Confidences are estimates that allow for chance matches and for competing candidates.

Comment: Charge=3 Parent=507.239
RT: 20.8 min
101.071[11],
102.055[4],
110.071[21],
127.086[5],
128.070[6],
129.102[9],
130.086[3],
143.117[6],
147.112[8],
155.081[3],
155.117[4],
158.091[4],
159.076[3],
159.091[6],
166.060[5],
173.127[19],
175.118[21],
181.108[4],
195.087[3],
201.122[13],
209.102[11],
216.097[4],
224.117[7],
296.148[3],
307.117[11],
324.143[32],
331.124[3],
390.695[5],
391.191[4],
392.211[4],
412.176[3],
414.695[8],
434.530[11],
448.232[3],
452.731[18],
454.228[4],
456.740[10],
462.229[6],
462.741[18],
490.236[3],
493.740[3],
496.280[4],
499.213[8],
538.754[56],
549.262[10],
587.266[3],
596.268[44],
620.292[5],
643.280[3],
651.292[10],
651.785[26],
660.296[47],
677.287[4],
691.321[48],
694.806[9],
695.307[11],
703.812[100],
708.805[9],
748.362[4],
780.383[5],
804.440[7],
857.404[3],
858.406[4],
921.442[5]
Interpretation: LSQN[+0.9840]GDRQASASER
Certainty: confident
PTMs: deamidation on N4
Matched intensity: 57%
Bonds covered: 10 of 13
Taxon: Homo sapiens
Residues whose order the peaks leave open: G5-D6, R7-Q8, S12-E13
Fragment ions: [(101.071, "imm. Q"), (102.055, "imm. E"), (158.091, "y1-17"), (159.076, "int(AS)"), (173.127, "a2"), (175.118, "y1"), (201.122, "b2"), (216.097, "int(SQ)"), (331.124, "int(SQN[+0.9840])"), (391.191, "y3"), (452.731, "y8(2+)"), (462.229, "y4"), (538.754, "y10(2+)"), (549.262, "y5"), (587.266, "y11-18(2+)"), (596.268, "y11(2+)"), (620.292, "y6"), (651.292, "y12-18(2+)"), (651.785, "y12-17(2+)"), (660.296, "y12(2+)"), (694.806, "y13-18(2+)"), (695.307, "y13-18(2+)+i"), (703.812, "y13(2+)")]

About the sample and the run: Origin (species): Homo sapiens. The sample: material: colorectal tissue, microdissected cells (FFPE); clinical group: adenoma. The peptides result from digestion with trypsin. Dissociation method: HCD.